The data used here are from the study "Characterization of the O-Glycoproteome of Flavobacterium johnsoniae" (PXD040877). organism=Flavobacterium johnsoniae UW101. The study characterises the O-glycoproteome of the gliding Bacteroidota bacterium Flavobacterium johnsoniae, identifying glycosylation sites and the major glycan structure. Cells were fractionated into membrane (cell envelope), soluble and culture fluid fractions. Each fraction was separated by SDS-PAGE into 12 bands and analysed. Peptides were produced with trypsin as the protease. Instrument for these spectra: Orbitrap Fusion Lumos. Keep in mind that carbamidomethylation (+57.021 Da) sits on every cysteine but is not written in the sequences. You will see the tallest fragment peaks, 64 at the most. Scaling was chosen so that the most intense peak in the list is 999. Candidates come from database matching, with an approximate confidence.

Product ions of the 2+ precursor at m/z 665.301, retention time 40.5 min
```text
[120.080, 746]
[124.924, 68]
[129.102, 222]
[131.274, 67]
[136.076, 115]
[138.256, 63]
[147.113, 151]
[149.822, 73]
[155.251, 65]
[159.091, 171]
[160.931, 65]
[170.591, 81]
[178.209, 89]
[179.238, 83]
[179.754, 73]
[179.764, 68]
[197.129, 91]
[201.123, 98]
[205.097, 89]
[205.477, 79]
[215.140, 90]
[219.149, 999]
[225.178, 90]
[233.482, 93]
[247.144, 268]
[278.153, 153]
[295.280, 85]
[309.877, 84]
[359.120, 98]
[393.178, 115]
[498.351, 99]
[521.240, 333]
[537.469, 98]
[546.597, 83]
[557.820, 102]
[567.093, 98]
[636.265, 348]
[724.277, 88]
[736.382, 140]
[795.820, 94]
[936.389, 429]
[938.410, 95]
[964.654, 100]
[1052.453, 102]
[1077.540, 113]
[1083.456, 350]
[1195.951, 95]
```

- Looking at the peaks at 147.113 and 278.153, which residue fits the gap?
  Observed 131.040, residue mass 131.040, matched to methionine (M).

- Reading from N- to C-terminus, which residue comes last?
  Lysine, symbol K.

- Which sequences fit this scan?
  FVFGGWN[+0.9840]GADMK
Match probability: 99%

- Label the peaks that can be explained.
  y1 147.11; y2 278.15; y3 393.18; y5 521.24; y6 636.27; y9 936.39; y10 1083.46; b2 247.14; b10 1052.45; y1-18 129.10; a2 219.15; int. FG 205.10; int. N[+0.9840]GAD 359.12; Imm-F 120.08; Imm-W 159.09

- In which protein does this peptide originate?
  Hypothetical lipoprotein (Fjoh_4949, A5FA20), residues 246 to 257.

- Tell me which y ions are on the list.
  y1, y2, y3, y5, y6, y9 and y10.

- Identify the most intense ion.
  m/z 219.149 is identified as a2, representing the first 2 residues (FV), charge 1+, minus CO.